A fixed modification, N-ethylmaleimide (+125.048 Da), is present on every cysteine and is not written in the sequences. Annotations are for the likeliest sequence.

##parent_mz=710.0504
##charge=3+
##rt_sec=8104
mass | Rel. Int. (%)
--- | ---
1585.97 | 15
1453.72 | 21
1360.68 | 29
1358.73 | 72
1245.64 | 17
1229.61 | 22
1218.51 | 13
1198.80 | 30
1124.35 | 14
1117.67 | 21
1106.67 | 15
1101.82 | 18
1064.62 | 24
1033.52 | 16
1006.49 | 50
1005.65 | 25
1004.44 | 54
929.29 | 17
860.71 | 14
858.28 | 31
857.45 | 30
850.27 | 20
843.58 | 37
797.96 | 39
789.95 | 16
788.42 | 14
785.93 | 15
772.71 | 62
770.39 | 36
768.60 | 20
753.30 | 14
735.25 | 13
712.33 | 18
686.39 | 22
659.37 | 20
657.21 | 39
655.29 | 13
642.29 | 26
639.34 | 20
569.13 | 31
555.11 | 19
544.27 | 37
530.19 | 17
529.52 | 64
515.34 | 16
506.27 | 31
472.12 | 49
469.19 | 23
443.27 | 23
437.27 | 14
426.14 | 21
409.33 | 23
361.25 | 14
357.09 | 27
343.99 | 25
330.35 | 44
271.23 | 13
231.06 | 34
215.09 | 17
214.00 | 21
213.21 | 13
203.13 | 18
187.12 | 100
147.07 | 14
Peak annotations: 147.07 (y1+ +K), 472.12 (y3+ +PC), 642.29 (y5+ +IG), 857.45 (y7+ +SQ), 1004.44 (y8+ +F), 1117.67 (y9+ +L), 1245.64 (y10+ +Q), 544.27 (b5+), 657.21 (b6+ +L), 506.27 (b9++ +ILQ), 357.09 (y2-H2O+), 753.30 (y6-NH3+), 1453.72 (y12-H2O+), 639.34 (b6-H2O+), 187.12 (a2+), 770.39 (y6+ or b7+), 1358.73 (y11+ or b12+)
Suggested sequence: DVTEVLILQLFSQIGPCK (99%)
Chemical formula: C97H158N22O29S
Calculated mass: 2127.1286 Da
Bonds covered: 9 of 17
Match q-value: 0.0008
Observed mass: 2127.129 Da
Stretches of unproven order: D1-V5, S12-Q13, I14-G15, P16-C17

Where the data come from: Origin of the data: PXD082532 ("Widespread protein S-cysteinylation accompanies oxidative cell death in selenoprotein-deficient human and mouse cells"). Species listed for the study: Homo sapiens and Mus musculus. Experimental condition: extract: in-gel tryptic digest. Proteins were proteolysed with trypsin. Instrument: Orbitrap Fusion Lumos, HCD. Low-resolution MS/MS; allow 0.5 m/z on fragment masses.